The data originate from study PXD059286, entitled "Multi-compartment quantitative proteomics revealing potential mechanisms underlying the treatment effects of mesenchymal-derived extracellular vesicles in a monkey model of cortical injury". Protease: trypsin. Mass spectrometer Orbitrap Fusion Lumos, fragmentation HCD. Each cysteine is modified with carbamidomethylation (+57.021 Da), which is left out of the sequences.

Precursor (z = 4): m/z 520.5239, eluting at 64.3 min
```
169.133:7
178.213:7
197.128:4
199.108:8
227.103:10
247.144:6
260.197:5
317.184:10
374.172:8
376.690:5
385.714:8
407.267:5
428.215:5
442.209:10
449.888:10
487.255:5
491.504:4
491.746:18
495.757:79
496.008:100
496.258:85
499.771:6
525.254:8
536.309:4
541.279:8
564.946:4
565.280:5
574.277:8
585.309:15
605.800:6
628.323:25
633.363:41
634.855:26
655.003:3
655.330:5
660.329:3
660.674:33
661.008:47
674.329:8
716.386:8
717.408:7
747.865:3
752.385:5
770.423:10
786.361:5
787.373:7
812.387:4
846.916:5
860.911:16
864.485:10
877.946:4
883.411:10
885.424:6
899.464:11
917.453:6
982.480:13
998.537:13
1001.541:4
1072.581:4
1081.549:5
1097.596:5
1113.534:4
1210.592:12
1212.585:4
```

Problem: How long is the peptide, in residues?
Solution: The peptide is 18 residues long.

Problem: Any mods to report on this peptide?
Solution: No, nothing to report.

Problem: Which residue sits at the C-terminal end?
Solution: That is lysine (K).

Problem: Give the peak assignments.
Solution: 260.197 y2, 407.267 y3, 536.309 y4, 633.363 y5, 317.184 y5(2+), 770.423 y6, 385.714 y6(2+), 899.464 y7, 998.537 y8, 499.771 y8(2+), 1097.596 y9, 585.309 y15(3+), 628.323 y16(3+), 660.674 y17(3+), 495.757 y17(4+), 197.128 b2, 982.480 b9, 491.746 b9(2+), 1081.549 b10, 541.279 b10(2+), 655.330 b12(2+), 169.133 a2, 374.172 internal PEF, 487.255 internal PEFL, 496.008 y17(4+) iso1, 496.258 y17(4+) iso2, 661.008 y17(3+) iso1

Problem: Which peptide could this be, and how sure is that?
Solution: VPEARPNSMVVEHPEFLK, probability 99%